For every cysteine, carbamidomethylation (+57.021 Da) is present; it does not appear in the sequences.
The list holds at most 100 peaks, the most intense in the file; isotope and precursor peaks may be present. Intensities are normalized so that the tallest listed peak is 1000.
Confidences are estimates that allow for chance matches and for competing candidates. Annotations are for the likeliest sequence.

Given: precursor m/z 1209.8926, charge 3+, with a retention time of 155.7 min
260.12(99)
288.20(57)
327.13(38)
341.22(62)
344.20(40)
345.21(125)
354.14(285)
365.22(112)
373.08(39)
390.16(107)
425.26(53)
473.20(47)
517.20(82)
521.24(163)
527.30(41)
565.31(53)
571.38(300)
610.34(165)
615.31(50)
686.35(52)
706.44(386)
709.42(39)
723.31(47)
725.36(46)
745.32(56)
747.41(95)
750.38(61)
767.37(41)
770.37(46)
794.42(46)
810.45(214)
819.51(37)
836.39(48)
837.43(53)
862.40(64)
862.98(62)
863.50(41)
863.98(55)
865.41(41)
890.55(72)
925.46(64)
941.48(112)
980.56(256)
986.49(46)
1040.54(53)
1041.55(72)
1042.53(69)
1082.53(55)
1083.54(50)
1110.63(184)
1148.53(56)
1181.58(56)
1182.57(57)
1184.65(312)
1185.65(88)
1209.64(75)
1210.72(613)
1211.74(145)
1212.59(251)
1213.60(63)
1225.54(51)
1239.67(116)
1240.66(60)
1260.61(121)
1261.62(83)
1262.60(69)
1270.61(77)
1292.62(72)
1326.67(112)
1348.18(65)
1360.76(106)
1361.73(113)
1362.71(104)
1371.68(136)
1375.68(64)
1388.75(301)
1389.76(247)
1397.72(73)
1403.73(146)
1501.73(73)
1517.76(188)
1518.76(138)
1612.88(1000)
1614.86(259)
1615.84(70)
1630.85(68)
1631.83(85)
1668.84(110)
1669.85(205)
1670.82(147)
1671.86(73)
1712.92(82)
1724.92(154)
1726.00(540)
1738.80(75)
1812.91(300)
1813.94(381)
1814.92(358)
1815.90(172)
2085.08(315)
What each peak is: y2 +IR (288.20), y3 +H (425.26), y5 +AN (610.34), y6 +V (709.42), y7 +T (810.45), y9 +GL (980.56), y11 +GF (1184.65), y13 +GF (1388.75), y14 +E (1517.76), y15 +L (1630.85), b3 +PYE (390.16), b8 (862.40), y13-NH3 2+ (686.35), y15-H2O (1612.88), y18-NH3 2+ (986.49), b4-H2O (473.20), b7-H2O (745.32), y11 M+1 (1185.65), y13 M+1 (1389.76), y14 M+1 (1518.76)
Potential peptides:
1. PYETNSAVTAM[Oxidation]SNQENEDLEGFGFGLTVANHIR [very likely]
Mods: oxidation on M11
Elemental formula: C155H235N43O56S
Monoisotopic mass: 3626.6584 Da
Precursor error: -0.7 ppm
Explained intensity: 27%
Species: Schistosoma mansoni
Residues the ladder does not order: P1-E3, T4-V8, T9-D18, G21-F22, G23-F24, G25-L26, A29-N30, I32-R33

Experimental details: In terms of species, the sample is from Schistosoma mansoni. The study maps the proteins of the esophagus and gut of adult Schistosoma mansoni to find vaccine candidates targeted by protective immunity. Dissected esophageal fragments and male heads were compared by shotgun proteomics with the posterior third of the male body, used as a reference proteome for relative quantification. Adult worms perfused from mice at 45 days, fixed in RNAlater, microdissected; sonicated, RapiGest denaturation, reduction/alkylation, trypsin digestion; nano-LC-MS/MS DDA on Q Exactive HF, Orbitrap Fusion (CID/HCD) or Q Exactive (geLC). The sample: material: male head; time: adult, 45 days after mouse infection; sex: male. Proteolysis: trypsin.